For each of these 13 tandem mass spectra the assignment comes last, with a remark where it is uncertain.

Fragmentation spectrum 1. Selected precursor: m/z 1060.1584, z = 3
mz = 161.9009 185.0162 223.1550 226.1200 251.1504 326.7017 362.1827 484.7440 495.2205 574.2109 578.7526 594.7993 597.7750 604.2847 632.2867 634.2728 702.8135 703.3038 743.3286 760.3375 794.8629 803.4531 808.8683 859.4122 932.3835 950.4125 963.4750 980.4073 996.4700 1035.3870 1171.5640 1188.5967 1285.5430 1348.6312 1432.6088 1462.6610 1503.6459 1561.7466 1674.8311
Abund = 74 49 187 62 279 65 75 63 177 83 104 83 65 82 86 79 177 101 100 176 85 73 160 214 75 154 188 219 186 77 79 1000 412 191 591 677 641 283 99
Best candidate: HLEDHQVHC(+57.02)EFALVNC(+57.02)PQC(+57.02)QRPFQK picked at isotope +1
P(correct): 99%
Calculated monoisotopic mass: 3176.4491 Da
Matched intensity: 84%
Backbone bonds with an ion: 16 of 24
Matched peaks:
- y9, 1188.5967
- y11, 1462.6610
- b12, 1503.6459
- b11, 1432.6088
- b10, 1285.5430
- y12, 1561.7466
- b2, 251.1504
- b7, 859.4122
- y10, 1348.6312
- y7, 963.4750
- a2, 223.1550
- b8, 996.4700
- b4, 495.2205
- b6, 760.3375
- b13++, 808.8683
- b9++, 578.7526
- b12-H2O++, 743.3286
- y13, 1674.8311
- b5, 632.2867
- y9++, 594.7993
- int HC(+57.02)EF, 574.2109
- a5, 604.2847
- b10-H2O++, 634.2728
- y9-NH3, 1171.5640
- b3-H2O, 362.1827
- y6, 803.4531
- int PQ, 226.1200

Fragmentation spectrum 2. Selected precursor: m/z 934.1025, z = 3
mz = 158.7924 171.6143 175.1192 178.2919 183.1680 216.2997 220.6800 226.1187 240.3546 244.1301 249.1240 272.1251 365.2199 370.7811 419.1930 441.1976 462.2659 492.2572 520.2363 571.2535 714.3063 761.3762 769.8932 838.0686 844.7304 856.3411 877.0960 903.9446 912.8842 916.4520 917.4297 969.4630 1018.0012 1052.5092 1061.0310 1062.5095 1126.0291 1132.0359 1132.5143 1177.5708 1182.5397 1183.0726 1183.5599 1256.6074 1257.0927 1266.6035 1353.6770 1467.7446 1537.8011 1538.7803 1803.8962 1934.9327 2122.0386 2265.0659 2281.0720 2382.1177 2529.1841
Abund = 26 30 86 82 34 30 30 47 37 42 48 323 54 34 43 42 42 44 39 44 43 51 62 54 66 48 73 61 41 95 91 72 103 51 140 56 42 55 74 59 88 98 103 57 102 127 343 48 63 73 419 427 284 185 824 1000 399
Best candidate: GDVFTC(+57.02)SVMHEALHN(-17.03)HYTQKSISR
P(correct): 25%
Not ruled out: GDVFTC(+57.02)SVMHEALHNHYTQ(-17.03)KSISR [15%]; other [60%]
Too few site-determining ions to place the modification firmly.
Matched peaks (best match):
- y20, 2382.1177
- y19, 2281.0720
- y16, 1934.9327
- y15, 1803.8962
- y21, 2529.1841
- y11, 1353.6770
- b3, 272.1251
- y18++, 1061.0310
- y20-H2O++, 1182.5397
- y1, 175.1192
- y19-NH3++, 1132.5143
- y13, 1537.8011
- y19-H2O++, 1132.0359
- y18-NH3++, 1052.5092
- int FT, 249.1240
- b4, 419.1930
- a3, 244.1301
- y4, 462.2659
- b5, 520.2363

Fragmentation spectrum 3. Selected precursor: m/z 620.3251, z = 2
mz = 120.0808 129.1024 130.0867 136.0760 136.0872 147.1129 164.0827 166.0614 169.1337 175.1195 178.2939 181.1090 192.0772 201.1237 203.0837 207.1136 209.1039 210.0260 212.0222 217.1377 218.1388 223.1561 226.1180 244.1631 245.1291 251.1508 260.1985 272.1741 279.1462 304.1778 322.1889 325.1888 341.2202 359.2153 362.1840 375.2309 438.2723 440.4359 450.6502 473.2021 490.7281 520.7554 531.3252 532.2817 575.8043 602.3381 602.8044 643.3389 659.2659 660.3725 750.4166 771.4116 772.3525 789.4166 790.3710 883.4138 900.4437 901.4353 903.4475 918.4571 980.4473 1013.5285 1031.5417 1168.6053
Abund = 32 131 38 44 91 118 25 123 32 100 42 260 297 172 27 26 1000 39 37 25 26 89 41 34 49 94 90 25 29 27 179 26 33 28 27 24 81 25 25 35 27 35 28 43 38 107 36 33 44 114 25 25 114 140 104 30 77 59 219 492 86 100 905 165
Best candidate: AHLEEERDLK
P(correct): 90%
Calculated monoisotopic mass: 1238.6255 Da
Mass error: +8.2 ppm
Matched intensity: 65%
Backbone bonds with an ion: 9 of 9
Matched peaks:
- b2, 209.1039
- y8, 1031.5417
- y7, 918.4571
- a2, 181.1090
- b3, 322.1889
- y9, 1168.6053
- y6, 789.4166
- y1-H2O, 129.1024
- y1, 147.1129
- y5, 660.3725
- y8-H2O, 1013.5285
- int HL, 251.1508
- y2, 260.1985
- int HL-CO, 223.1561
- b8, 980.4473
- y7-H2O, 900.4437
- y7-NH3, 901.4353
- y9-H2O++, 575.8043
- y1-NH3, 130.0867
- y5-NH3, 643.3389
- y4, 531.3252
- b3-H2O, 304.1778
- b8++, 490.7281
- y6-H2O, 771.4116
- y3, 375.2309

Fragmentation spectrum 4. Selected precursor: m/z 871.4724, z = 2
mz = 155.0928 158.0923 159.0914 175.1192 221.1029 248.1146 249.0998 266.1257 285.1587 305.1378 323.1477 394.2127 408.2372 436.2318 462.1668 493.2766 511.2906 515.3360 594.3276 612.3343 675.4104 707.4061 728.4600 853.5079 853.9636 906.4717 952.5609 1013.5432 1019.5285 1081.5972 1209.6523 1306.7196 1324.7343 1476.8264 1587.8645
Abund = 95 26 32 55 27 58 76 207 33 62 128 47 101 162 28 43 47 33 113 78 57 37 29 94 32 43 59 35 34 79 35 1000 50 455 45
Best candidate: HQGLPQEVLNE(-18.01)NLLR
P(correct): 80%
Not ruled out: other [20%]
Matched peaks:
- y11, 1306.7196
- y13, 1476.8264
- b2, 266.1257
- b4, 436.2318
- b3, 323.1477
- a4, 408.2372
- y9, 1081.5972
- b2-NH3, 249.0998
- b3-H2O, 305.1378
- y8, 952.5609
- b2-H2O, 248.1146
- y1, 175.1192
- y14-NH3, 1587.8645
- y10, 1209.6523
- y4, 515.3360
- y1-NH3, 158.0923

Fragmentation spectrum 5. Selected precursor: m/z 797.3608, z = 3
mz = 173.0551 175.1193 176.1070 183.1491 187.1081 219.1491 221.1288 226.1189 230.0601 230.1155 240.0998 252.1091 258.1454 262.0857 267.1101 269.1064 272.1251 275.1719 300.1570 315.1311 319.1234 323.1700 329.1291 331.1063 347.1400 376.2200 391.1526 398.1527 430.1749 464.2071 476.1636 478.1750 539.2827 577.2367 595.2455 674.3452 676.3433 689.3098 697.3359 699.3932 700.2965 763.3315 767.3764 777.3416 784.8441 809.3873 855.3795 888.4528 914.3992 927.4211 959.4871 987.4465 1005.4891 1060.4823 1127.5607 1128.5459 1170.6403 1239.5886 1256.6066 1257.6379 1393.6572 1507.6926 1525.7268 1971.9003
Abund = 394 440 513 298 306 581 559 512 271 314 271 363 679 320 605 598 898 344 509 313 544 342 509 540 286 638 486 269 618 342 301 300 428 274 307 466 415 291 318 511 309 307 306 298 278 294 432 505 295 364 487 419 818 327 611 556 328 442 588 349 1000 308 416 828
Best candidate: GDVFTC(+57.02)SVMHEALH(+15.99)NHYTQK
P(correct): 60%
Not ruled out: GDVFTC(+57.02)SVMHEALHNH(+15.99)YTQK [10%]; other [30%]
Too few site-determining ions to place the modification firmly.
Matched peaks (best match):
- y11, 1393.6572
- b3, 272.1251
- y16, 1971.9003
- y2-NH3, 258.1454
- y3, 376.2200
- y9, 1127.5607
- y10, 1256.6066
- int C(+57.02)SV-H2O, 329.1291
- y10-NH3, 1239.5886
- y4, 539.2827
- y5, 676.3433
- b2, 173.0551
- y2, 275.1719
- y11++, 697.3359
- int C(+57.02)SV, 347.1400
- int MHE, 398.1527

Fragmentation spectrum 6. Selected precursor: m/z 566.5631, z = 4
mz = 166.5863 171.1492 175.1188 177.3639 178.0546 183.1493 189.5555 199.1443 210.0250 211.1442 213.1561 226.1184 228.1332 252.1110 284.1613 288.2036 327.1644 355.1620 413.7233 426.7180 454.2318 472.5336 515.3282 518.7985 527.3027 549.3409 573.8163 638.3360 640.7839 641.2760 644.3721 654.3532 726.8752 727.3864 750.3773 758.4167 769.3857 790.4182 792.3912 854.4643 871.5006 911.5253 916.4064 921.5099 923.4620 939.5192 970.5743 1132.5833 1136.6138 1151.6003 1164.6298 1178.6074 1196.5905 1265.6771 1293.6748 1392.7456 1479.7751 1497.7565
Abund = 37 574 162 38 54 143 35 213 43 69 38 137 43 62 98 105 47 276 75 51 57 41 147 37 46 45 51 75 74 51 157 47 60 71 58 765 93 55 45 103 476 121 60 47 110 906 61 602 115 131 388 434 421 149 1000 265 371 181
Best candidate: HPIK(+27.99)HQGLPQEVLNENLLR
P(correct): 60%
Not ruled out: (+27.99)-HPIKHQGLPQEVLNENLLR [25%]
Too few site-determining ions to place the modification firmly.
Matched peaks (best match):
- b11, 1293.6748
- b8, 939.5192
- y6, 758.4167
- y7, 871.5006
- b10, 1164.6298
- int PQE, 355.1620
- b12, 1392.7456
- y1, 175.1188
- y5, 644.3721
- a11, 1265.6771
- y4, 515.3282
- int PI-CO, 183.1493
- int PQ, 226.1184
- a8, 911.5253
- b16-NH3++, 923.4620
- y2, 288.2036
- y7-NH3, 854.4643
- b11-H2O++, 638.3360
- b7++, 413.7233
- int PI, 211.1442
- y8, 970.5743
- int PQEV, 454.2318
- b10-H2O++, 573.8163
- y11-NH3++, 654.3532
- b8-H2O, 921.5099
- int LN, 228.1332

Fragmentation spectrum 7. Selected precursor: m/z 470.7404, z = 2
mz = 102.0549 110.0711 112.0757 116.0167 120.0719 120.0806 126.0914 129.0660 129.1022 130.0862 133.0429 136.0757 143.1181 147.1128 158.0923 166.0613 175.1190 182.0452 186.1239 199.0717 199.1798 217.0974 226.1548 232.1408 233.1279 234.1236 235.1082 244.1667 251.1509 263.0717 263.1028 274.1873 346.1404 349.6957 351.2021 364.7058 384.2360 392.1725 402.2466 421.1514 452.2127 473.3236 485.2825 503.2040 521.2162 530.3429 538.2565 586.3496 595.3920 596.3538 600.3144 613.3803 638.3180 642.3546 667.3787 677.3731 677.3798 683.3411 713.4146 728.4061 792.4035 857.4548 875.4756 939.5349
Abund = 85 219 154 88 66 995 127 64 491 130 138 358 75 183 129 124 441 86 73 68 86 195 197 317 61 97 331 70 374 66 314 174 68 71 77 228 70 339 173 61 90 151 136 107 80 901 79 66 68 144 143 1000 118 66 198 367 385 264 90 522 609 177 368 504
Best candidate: FDM(+15.99)GGLRK picked at isotope +1
P(correct): 99%
Calculated monoisotopic mass: 938.4644 Da
Matched intensity: 44%
Backbone bonds with an ion: 5 of 7
Matched peaks:
- y6-CH4SO, 613.3803
- Imm-F, 120.0806
- y5, 530.3429
- y7, 792.4035
- y7-CH4SO, 728.4061
- y1-H2O, 129.1022
- y6, 677.3731
- a2, 235.1082
- b2, 263.1028
- y1, 147.1128
- y4, 473.3236
- y1-NH3, 130.0862
- int GGLR, 384.2360
- b3-CH4SO, 346.1404

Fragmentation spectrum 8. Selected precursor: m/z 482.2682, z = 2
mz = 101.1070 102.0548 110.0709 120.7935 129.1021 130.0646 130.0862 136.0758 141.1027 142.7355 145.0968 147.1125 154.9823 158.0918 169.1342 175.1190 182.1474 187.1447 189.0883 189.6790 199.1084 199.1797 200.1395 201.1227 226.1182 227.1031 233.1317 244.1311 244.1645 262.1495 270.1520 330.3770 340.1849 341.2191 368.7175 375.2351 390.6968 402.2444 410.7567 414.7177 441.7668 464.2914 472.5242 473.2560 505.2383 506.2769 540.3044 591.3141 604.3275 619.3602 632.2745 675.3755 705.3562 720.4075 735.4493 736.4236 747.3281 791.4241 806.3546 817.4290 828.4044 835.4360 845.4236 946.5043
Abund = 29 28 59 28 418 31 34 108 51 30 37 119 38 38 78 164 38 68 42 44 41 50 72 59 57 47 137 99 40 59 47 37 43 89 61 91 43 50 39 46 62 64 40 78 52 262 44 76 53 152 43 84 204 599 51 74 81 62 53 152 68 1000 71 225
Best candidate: KDTLMISR
P(correct): 99%
Calculated monoisotopic mass: 962.5219 Da
Mass error: -0.1 ppm
Matched intensity: 44%
Backbone bonds with an ion: 7 of 7
Matched peaks:
- y7, 835.4360
- y6, 720.4075
- y4, 506.2769
- y1, 175.1190
- y5, 619.3602
- y7-H2O, 817.4290
- b2, 244.1311
- y3, 375.2351
- y2, 262.1495
- int IS, 201.1227
- b2-H2O, 226.1182
- b2-NH3, 227.1031
- y1-NH3, 158.0918
- a1, 101.1070

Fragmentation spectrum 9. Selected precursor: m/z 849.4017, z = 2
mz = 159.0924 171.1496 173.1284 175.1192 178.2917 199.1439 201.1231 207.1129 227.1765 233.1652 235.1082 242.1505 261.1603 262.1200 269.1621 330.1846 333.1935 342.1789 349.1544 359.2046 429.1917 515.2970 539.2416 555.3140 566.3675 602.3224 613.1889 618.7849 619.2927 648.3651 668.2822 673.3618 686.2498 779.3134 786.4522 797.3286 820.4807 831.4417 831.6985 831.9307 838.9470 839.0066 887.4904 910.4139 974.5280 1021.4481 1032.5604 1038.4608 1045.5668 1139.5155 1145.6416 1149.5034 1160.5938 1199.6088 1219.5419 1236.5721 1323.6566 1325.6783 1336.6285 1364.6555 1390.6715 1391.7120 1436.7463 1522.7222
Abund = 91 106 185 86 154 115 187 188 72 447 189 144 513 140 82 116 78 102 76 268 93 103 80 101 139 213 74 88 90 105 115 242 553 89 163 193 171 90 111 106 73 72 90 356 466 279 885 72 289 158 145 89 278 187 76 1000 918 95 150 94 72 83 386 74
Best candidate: LSFNPTQLEE(-18.01)QC(+57.02)HI
P(correct): 60%
Not ruled out: LSFNPTQLE(-18.01)EQC(+57.02)HI [25%]; other [15%]
Too few site-determining ions to place the modification firmly.
Matched peaks (best match):
- y10, 1236.5721
- y7, 910.4139
- y8-NH3, 1021.4481
- y6, 797.3286
- b2, 201.1231
- a2, 173.1284
- y9, 1139.5155
- b3-H2O, 330.1846
- y5, 668.2822
- y3, 429.1917
- y6-H2O, 779.3134
- y10++, 618.7849
- y2, 269.1621
- y4-H2O, 539.2416
- y10-NH3, 1219.5419
- y8, 1038.4608

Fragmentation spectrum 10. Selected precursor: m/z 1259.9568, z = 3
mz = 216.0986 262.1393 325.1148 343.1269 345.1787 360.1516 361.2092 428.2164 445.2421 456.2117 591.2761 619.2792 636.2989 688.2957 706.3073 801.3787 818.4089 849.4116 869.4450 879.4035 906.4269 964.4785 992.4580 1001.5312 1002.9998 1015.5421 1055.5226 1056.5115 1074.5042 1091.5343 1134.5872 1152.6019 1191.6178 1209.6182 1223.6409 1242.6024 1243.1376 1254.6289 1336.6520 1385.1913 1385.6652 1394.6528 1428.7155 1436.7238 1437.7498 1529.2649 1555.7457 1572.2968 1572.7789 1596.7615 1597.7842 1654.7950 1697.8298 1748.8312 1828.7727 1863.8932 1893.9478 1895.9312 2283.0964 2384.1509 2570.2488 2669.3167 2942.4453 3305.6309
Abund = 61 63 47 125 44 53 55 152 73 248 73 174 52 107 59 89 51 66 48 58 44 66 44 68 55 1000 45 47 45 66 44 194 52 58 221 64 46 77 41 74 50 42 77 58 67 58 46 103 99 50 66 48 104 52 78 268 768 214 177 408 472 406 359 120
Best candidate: QSSGLYSLSSVVSVTSSSQPVTC(+57.02)NVAHPATNTK(+42.01)VDK
P(correct): 85%
Not ruled out: other [15%]
Calculated monoisotopic mass: 3776.8527 Da
Mass error: -1.1 ppm
Matched intensity: 65%
Backbone bonds with an ion: 16 of 35
Matched peaks:
- y9, 1015.5421
- y17, 1893.9478
- y24, 2570.2488
- y22, 2384.1509
- y25, 2669.3167
- y28, 2942.4453
- b5-NH3, 456.2117
- y11, 1223.6409
- y10, 1152.6019
- y21, 2283.0964
- b4-NH3, 343.1269
- y31, 3305.6309
- y15, 1697.8298
- y15++, 849.4116
- b11-H2O, 1091.5343
- y2, 262.1393
- b2, 216.0986
- b7-NH3, 706.3073
- y3, 361.2092
- y18-NH3++, 1002.9998
- b4, 360.1516
- b6, 636.2989
- b8-H2O, 818.4089
- int SSGL, 345.1787
- b10-H2O, 992.4580
- y10-H2O, 1134.5872
- b9-NH3, 906.4269

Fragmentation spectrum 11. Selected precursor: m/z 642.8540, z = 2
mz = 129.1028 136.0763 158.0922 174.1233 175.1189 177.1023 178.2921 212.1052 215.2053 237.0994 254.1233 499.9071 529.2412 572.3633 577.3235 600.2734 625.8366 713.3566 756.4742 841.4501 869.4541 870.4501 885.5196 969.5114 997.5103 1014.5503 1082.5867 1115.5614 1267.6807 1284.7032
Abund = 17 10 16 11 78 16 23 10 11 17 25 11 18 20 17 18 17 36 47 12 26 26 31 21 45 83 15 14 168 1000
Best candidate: NREEAIK(+27.99)QLR
P(correct): 85%
Not ruled out: other [15%]
Calculated monoisotopic mass: 1283.6946 Da
Mass error: -0.9 ppm
Matched intensity: 81%
Backbone bonds with an ion: 8 of 9
Matched peaks:
- precursor, 1284.7032
- y8, 1014.5503
- y1, 175.1189
- y6, 756.4742
- b8, 997.5103
- b6, 713.3566
- y7, 885.5196
- b7 13C, 870.4501
- b7, 869.4541
- b2-NH3, 254.1233
- a8, 969.5114
- b5, 600.2734
- b4, 529.2412
- y9-NH3++, 577.3235
- y1-NH3, 158.0922
- a7, 841.4501

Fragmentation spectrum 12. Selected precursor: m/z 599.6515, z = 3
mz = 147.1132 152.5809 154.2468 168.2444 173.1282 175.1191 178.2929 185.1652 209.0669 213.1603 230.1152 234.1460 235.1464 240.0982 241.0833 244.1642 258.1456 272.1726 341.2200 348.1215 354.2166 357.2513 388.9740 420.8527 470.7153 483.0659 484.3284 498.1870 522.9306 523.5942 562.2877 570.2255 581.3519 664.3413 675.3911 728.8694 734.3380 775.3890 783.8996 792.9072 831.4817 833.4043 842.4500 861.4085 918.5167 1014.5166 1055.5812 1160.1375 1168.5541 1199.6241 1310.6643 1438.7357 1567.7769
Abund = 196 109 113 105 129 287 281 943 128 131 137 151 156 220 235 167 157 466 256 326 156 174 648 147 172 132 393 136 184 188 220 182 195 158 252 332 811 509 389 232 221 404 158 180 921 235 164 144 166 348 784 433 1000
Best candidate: LVQEQGSHSK(+27.99)FQKPR
P(correct): 85%
Not ruled out: other [15%]
Calculated monoisotopic mass: 1795.9329 Da
Mass error: -0.1 ppm
Matched intensity: 50%
Backbone bonds with an ion: 10 of 14
Matched peaks:
- y13-NH3, 1567.7769
- a2, 185.1652
- y7, 918.5167
- y11-NH3, 1310.6643
- y2, 272.1726
- y12-H2O, 1438.7357
- y13-H2O++, 783.8996
- y10, 1199.6241
- y12++, 728.8694
- y1, 175.1191
- b3, 341.2200
- y5, 675.3911
- y13++, 792.9072
- y6, 831.4817
- b8-H2O, 861.4085
- y8, 1055.5812
- y11++, 664.3413
- int QKP, 354.2166
- b2, 213.1603

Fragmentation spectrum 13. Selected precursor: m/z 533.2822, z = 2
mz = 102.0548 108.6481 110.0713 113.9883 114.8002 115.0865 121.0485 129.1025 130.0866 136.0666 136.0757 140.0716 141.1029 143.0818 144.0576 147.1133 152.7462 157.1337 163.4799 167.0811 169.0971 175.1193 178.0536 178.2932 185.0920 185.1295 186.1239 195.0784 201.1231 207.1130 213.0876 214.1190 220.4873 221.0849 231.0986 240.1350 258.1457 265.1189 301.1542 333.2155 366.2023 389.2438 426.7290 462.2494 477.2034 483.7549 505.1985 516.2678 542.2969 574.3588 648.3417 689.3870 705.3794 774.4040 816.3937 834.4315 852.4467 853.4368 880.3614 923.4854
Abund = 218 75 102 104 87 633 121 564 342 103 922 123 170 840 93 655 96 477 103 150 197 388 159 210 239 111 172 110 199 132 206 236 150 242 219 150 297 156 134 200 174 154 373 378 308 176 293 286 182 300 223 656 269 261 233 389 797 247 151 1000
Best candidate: AAAYDK(+57.02)LEK
P(correct): 75%
Not ruled out: other [25%]
Matched peaks:
- y7, 923.4854
- Imm-Y, 136.0757
- b2, 143.0818
- y6, 852.4467
- y5, 689.3870
- y1, 147.1133
- a2, 115.0865
- y1-H2O, 129.1025
- y6-H2O, 834.4315
- y7++, 462.2494
- y6++, 426.7290
- y1-NH3, 130.0866
- y4, 574.3588
- y2-H2O, 258.1457
- b3, 214.1190
- Imm-E, 102.0548
- a3, 186.1239
- y3, 389.2438
- int DK(+57.02), 301.1542

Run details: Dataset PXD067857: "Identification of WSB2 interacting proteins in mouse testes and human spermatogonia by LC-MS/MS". The study's record names Homo sapiens and Mus musculus. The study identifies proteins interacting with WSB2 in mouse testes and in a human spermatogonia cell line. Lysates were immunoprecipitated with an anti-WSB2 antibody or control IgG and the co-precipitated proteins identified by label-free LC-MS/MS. The sample was digested using trypsin. Run on Orbitrap Fusion Lumos. Fragment peaks have been charge-reduced to 1+ wherever their charge could be determined.